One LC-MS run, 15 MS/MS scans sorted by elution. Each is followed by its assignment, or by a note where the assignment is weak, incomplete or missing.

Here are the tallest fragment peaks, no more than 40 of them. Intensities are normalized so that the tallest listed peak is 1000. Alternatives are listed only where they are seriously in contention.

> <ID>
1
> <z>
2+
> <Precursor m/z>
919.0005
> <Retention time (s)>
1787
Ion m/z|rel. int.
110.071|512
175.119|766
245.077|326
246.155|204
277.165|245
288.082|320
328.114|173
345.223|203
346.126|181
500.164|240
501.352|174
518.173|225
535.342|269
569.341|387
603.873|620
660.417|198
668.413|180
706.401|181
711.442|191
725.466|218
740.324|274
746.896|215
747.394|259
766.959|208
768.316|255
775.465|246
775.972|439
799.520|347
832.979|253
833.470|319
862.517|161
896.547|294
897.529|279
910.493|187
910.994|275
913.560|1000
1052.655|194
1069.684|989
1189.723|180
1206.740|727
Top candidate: GDDETLHK[Dimethyl]NNALK[Dimethyl]VAR - 0.90
Molecular formula: C78H133N25O26; Neutral mass: 1835.986 Da; Order not shown by the fragments: G1-D2, E4-T5, N10-L12
Marked peaks: imm. H (110.071) | y1 (175.119) | int. DE (245.077) | y2 (246.155) | b3 (288.082) | int. DET-H2O (328.114) | y3 (345.223) | int. DET (346.126) | b5-H2O (500.164) | y4 (501.352) | b5 (518.173) | y9++ (535.342) | y10++ (603.873) | y11++ (660.417) | a7 (740.324) | b13++ (746.896) | b13++ isotope (747.394) | y13-NH3++ (766.959) | b7 (768.316) | y13++ (775.465) | y13++ isotope (775.972) | y7 (799.520) | y14++ (832.979) | y8-NH3 (896.547) | precursor-NH3++ (910.493) | precursor-NH3++ isotope (910.994) | y8 (913.560) | y9-NH3 (1052.655) | y9 (1069.684) | y10-NH3 (1189.723) | y10 (1206.740)

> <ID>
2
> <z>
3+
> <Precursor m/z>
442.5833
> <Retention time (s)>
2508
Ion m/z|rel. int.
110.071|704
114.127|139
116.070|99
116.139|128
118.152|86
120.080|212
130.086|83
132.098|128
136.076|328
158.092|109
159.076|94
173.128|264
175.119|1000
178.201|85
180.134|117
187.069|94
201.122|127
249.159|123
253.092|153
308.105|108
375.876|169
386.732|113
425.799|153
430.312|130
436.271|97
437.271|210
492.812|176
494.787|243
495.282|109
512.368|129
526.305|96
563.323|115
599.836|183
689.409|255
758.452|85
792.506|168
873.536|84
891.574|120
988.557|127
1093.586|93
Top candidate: SLHDALC[Carbamidomethyl]VVK[Dimethyl]R - 0.85
Molecular formula: C57H100N18O16S; Neutral mass: 1324.728 Da; Order not shown by the fragments: S1-L2, A5-L6, C7-V8, V9-K10
Marked peaks: imm. H (110.071) | y1-NH3 (158.092) | int. DA-CO (159.076) | a2 (173.128) | y1 (175.119) | int. DA (187.069) | b2 (201.122) | int. HD (253.092) | y9+++ (375.876) | y3 (430.312) | y7++ (437.271) | y8++ (494.787) | y9++ (563.323) | y5 (689.409) | y7 (873.536) | y8 (988.557)

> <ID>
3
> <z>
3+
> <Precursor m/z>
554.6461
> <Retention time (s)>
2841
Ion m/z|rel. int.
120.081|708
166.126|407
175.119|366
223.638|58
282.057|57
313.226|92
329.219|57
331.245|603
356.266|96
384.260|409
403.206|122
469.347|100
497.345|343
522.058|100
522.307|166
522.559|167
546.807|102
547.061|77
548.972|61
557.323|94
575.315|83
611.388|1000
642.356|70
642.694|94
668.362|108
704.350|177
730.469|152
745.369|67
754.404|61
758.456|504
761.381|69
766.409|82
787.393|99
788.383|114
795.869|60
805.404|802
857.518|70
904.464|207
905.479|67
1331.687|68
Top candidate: K[Dimethyl]GVAINFVTEEDK[Dimethyl]R - 0.70; alternatively [Dimethyl]-KGVAINFVTEEDK[Dimethyl]R - 0.20
Neutral mass: 1660.916 Da
Marked peaks for the first candidate: imm. F (120.081) | y2++ (166.126) | y1 (175.119) | y3++ (223.638) | b3 (313.226) | y2 (331.245) | a4 (356.266) | b4 (384.260) | y6++ (403.206) | a5 (469.347) | b5 (497.345) | precursor-NH3+++ (548.972) | y4 (575.315) | b6 (611.388) | y5 (704.350) | b7 (758.456) | y6-H2O (787.393) | y6-NH3 (788.383) | y6 (805.404) | b8 (857.518) | b12 (1331.687)

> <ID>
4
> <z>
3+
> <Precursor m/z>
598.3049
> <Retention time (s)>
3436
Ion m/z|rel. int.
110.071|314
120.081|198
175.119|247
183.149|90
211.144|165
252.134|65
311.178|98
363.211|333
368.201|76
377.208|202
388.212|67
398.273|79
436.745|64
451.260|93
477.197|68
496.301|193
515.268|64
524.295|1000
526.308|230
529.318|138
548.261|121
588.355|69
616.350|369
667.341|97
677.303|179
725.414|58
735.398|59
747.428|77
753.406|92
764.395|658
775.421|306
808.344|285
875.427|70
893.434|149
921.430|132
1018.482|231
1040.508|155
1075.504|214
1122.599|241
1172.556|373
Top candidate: AK[Dimethyl]VAMSHFEPSEYIR - 0.85
Molecular formula: C81H125N21O23S; Neutral mass: 1791.893 Da; Order not shown by the fragments: A1-A4, S11-I14
Marked peaks: imm. H (110.071) | imm. F (120.081) | y1 (175.119) | b2-NH3 (211.144) | b7-H2O++ (368.201) | b7++ (377.208) | b4 (398.273) | int. PSEY (477.197) | b9++ (515.268) | b5 (529.318) | a6 (588.355) | b6 (616.350) | y5 (667.341) | a7 (725.414) | b7-H2O (735.398) | b7 (753.406) | y6 (764.395) | y7-H2O (875.427) | y7 (893.434) | y8 (1040.508)

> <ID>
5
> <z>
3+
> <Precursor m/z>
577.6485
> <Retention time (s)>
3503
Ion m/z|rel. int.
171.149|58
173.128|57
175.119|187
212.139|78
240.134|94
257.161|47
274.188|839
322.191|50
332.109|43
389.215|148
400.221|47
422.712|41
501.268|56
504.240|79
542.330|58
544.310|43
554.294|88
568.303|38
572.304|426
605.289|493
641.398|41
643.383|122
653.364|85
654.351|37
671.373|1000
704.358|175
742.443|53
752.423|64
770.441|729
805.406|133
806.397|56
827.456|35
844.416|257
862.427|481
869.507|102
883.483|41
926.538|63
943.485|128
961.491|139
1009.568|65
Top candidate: ENK[Dimethyl]TAVVVGTVTDDVR - 0.85
Molecular formula: C73H127N21O27; Neutral mass: 1729.924 Da; Order not shown by the fragments: E1-K3
Marked peaks: y1 (175.119) | y2-NH3 (257.161) | y2 (274.188) | int. TDD (332.109) | y3 (389.215) | b3 (400.221) | y8-H2O++ (422.712) | b4 (501.268) | y4 (504.240) | a5 (544.310) | b5-H2O (554.294) | b5 (572.304) | y5 (605.289) | a6 (643.383) | b6-H2O (653.364) | b6-NH3 (654.351) | b6 (671.373) | y6 (704.358) | a7 (742.443) | b7 (770.441) | y7 (805.406) | y8-H2O (844.416) | y8 (862.427) | b8 (869.507) | b9 (926.538) | y9-H2O (943.485) | y9 (961.491) | b10-H2O (1009.568)

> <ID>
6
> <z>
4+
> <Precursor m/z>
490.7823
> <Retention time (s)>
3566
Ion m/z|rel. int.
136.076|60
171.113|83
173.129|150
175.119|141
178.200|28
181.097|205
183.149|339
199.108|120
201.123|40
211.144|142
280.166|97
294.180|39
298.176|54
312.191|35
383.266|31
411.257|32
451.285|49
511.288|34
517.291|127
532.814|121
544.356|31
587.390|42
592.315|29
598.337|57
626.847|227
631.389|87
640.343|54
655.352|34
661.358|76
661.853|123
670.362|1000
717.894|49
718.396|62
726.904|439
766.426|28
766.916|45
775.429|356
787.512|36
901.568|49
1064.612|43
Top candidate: LPTVPLSGMYNK[Dimethyl]SGGK[Dimethyl]VR - 0.90
Molecular formula: C88H150N24O24S; Neutral mass: 1959.100 Da; Order not shown by the fragments: L1-P2, G14-V17
Marked peaks: imm. Y (136.076) | int. PT-CO (171.113) | int. TV-CO (173.129) | y1 (175.119) | int. PT-H2O (181.097) | a2 (183.149) | int. PT (199.108) | int. TV (201.123) | b2 (211.144) | int. PTV-H2O (280.166) | b3-H2O (294.180) | int. PTV (298.176) | b3 (312.191) | a4 (383.266) | b4 (411.257) | y8++ (451.285) | y14+++ (517.291) | y9++ (532.814) | y5 (544.356) | y10++ (598.337) | y11++ (626.847) | y6 (631.389) | y12-H2O++ (661.358) | y12-NH3++ (661.853) | y12++ (670.362) | y13-H2O++ (717.894) | y13-NH3++ (718.396) | y13++ (726.904) | y14-H2O++ (766.426) | y14-NH3++ (766.916) | y14++ (775.429) | y7 (787.512) | y8 (901.568) | y9 (1064.612)

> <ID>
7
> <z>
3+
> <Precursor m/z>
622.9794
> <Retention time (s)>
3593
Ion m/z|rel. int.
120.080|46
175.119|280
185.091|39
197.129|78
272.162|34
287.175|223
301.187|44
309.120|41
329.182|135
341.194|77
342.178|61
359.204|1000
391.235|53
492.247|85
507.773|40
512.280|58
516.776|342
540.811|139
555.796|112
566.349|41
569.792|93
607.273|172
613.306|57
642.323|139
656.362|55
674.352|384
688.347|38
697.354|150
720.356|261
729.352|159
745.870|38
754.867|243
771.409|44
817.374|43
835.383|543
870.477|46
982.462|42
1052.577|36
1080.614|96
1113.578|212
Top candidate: DGK[Dimethyl]YDLDFK[Dimethyl]SPADPSR - 0.85
Molecular formula: C83H127N21O28; Neutral mass: 1865.916 Da; Order not shown by the fragments: D1-K3, F8-K9, P11-A12, P14-S15
Marked peaks: imm. F (120.080) | y1 (175.119) | int. SP (185.091) | a3 (301.187) | b3 (329.182) | y3-H2O (341.194) | y3-NH3 (342.178) | y3 (359.204) | int. FK[Dimethyl]S (391.235) | b4 (492.247) | y9-H2O++ (507.773) | y9++ (516.776) | b9++ (569.792) | b5 (607.273) | b10++ (613.306) | y6 (642.323) | y12++ (688.347) | b12++ (697.354) | b6 (720.356) | y7 (729.352) | b13++ (754.867) | b7-H2O (817.374) | b7 (835.383)

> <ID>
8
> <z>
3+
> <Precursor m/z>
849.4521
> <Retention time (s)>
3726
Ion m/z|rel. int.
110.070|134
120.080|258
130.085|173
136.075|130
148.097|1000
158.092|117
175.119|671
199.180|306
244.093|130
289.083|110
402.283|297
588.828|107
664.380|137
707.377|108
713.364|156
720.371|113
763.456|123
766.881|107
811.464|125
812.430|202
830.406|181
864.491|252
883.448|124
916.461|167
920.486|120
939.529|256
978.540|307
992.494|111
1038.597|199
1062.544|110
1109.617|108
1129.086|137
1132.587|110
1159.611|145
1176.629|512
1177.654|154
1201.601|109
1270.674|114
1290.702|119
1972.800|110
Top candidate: LIGDAAK[Dimethyl]NQVAM[Oxidation]NPTNTVFDAK[Dimethyl]R - 0.80
Neutral mass: 2545.334 Da
Marked peaks: imm. F (120.080) | y1-NH3 (158.092) | y1 (175.119) | a2 (199.180) | int. GDA (244.093) | y3 (402.283) | y10++ (588.828) | y5 (664.380) | y6 (763.456) | b8 (811.464) | y7 (864.491) | b17-H2O++ (883.448) | y16-H2O++ (916.461) | b9 (939.529) | y8 (978.540) | b10 (1038.597) | y9-NH3 (1062.544) | b11 (1109.617) | y10-NH3 (1159.611) | y10 (1176.629) | y11 (1290.702)

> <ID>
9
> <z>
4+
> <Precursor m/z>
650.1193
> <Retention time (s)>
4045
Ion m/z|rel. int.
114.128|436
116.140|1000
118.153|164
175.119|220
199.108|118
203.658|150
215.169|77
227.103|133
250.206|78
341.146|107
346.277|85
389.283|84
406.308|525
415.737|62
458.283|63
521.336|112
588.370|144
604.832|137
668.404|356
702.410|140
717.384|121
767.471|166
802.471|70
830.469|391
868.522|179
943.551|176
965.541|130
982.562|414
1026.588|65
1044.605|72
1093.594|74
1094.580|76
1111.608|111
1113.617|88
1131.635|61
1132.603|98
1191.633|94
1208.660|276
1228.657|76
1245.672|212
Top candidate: [Dimethyl:2H(4)]-LIGDAAK[Dimethyl:2H(4)]NQVAMNPQNTVFDAK[Dimethyl:2H(4)]R - 0.40
Neutral mass: 2596.448 Da
Marked peaks: a1 (118.153) | y1 (175.119) | y3++ (203.658) | y3-NH3 (389.283) | y3 (406.308) | y4 (521.336) | y5 (668.404) | y6 (767.471) | y7 (868.522) | b18++ (965.541) | y8 (982.562) | y9-NH3 (1093.594) | y20-H2O++ (1132.603)

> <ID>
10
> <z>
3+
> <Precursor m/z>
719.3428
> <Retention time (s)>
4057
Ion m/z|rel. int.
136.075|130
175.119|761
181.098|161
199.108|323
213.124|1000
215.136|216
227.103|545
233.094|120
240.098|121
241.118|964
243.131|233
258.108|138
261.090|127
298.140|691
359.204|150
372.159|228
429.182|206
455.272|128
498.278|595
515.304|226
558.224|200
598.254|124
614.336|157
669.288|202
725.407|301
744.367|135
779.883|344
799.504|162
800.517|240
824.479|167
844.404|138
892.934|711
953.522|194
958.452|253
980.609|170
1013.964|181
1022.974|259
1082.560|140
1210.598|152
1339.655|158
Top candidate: PE[Methyl]MPEAMEQEEVNIPSRR - 0.35
Neutral mass: 2155.007 Da
Marked peaks: y1 (175.119) | int. PE-CO (199.108) | a2 (213.124) | int. PE (227.103) | int. ME-CO (233.094) | int. EQ-H2O (240.098) | b2 (241.118) | int. EQ (258.108) | int. ME (261.090) | int. PEA (298.140) | b3 (372.159) | int. MPEA (429.182) | y4-NH3 (498.278) | y4 (515.304) | int. PEAME (558.224) | b5 (598.254) | b6 (669.288) | y6-NH3 (725.407) | y12++ (744.367) | y13++ (779.883) | y7-NH3 (824.479) | y14++ (844.404) | y15++ (892.934) | y8-NH3 (953.522) | y16++ (958.452) | y9-NH3 (1082.560) | y11-NH3 (1339.655)

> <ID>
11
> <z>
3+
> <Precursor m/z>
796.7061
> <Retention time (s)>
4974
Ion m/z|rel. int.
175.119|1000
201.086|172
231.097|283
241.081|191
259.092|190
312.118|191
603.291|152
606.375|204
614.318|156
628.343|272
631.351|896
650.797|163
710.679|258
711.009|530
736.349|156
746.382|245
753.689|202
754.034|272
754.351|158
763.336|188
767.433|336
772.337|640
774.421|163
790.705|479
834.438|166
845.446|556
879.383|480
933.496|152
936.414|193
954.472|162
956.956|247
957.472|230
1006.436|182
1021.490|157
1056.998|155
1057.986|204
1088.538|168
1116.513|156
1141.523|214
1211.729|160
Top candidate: EEAESTLQSFRQDVDNASLAR and a sodium ion in place of a proton (+21.982 Da), position not fixed by the fragments - 0.40
Neutral mass: 2387.096 Da
Marked peaks: y1 (175.119) | int. EA (201.086) | a2 (231.097) | b2-H2O (241.081) | b2 (259.092) | b3-H2O (312.118) | y6-NH3 (614.318) | y6 (631.351) | b11++ (650.797) | y19+++ (710.679) | y19+++ isotope (711.009) | y7 (746.382) | y20+++ (753.689) | b13-H2O++ (763.336) | b13++ (772.337) | precursor-H2O+++ (790.705) | y8 (845.446) | b15++ (879.383) | b16++ (936.414) | y17++ (954.472) | b18-H2O++ (1006.436) | y18-NH3++ (1021.490) | y19-NH3++ (1056.998) | y10 (1088.538)

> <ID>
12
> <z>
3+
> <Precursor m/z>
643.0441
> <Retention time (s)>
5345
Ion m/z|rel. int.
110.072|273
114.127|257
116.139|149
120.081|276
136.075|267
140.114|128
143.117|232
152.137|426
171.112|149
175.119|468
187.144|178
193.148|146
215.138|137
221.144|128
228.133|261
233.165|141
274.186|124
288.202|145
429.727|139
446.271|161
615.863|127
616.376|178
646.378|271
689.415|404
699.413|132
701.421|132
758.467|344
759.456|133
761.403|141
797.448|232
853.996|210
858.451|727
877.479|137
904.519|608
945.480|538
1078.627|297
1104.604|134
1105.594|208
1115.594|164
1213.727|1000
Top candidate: unidentified
Neutral mass: 1926.110 Da

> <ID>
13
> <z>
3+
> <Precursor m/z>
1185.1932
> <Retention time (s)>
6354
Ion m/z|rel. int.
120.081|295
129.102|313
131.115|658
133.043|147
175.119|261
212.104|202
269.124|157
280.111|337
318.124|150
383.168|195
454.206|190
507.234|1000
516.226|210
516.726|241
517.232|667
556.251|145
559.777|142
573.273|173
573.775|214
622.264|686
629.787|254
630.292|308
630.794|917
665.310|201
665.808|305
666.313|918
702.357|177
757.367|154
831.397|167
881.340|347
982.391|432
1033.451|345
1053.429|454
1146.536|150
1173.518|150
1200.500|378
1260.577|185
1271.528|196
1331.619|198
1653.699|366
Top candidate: [Dimethyl:2H(4)]-QTFTGHESDINAIC[Carbamidomethyl]FFPNGNAFATGSDDATC[Carbamidomethyl]R - 0.40
Neutral mass: 3552.558 Da
Marked peaks: imm. F (120.081) | imm. C(cam) (133.043) | y1 (175.119) | int. PNG (269.124) | y2-NH3 (318.124) | int. PNGN (383.168) | int. PNGNA (454.206) | y4 (507.234) | y5 (622.264) | y8 (881.340) | y9 (982.391) | y10 (1053.429) | y11 (1200.500) | y12 (1271.528) | y16 (1653.699)

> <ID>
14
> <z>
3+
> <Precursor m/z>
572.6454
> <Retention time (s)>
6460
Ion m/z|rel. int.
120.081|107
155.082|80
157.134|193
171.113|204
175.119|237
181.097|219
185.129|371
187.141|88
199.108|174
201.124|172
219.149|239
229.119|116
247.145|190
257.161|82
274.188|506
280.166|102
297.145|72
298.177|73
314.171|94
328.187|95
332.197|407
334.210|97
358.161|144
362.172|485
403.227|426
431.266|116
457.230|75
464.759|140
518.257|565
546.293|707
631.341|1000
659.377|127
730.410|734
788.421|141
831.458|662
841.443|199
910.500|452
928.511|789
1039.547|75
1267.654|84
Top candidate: no confident match
Neutral mass: 1714.914 Da

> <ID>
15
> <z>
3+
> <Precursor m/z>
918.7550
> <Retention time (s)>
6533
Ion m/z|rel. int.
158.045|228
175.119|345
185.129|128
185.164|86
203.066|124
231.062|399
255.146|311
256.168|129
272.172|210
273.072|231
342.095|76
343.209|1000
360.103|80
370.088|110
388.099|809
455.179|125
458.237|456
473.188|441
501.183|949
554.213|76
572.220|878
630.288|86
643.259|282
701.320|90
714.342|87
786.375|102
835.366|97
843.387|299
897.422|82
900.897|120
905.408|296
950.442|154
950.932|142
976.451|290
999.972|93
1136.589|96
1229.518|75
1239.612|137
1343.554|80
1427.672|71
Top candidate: DDDIAALVVDNGSGM[Oxidation]C[Carbamidomethyl]KAGFAGDDAPR isolated at M+1 - 0.70; alternatively DDDIAALVVDN[Deamidated]GSGM[Oxidation]C[Carbamidomethyl]KAGFAGDDAPR - 0.20
Neutral mass: 2753.243 Da (M+1 peak)
Marked peaks for the first candidate: y1 (175.119) | a2 (203.066) | b2 (231.062) | y2-NH3 (255.146) | int. IAA (256.168) | y2 (272.172) | y3 (343.209) | y4 (458.237) | y6 (630.288) | y7 (701.320) | y9 (905.408) | y10 (976.451)

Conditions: The sample comes from Mus musculus. Recorded for this sample: strain: C57BL/6; material: primary cortical neurons (embryonic, 7 days in vitro); medium: neurobasal medium with B27; extract: N-terminal peptide enrichment (TAILS); fraction: fraction 2. Digest: trypsin. Setup: LTQ Orbitrap, HCD.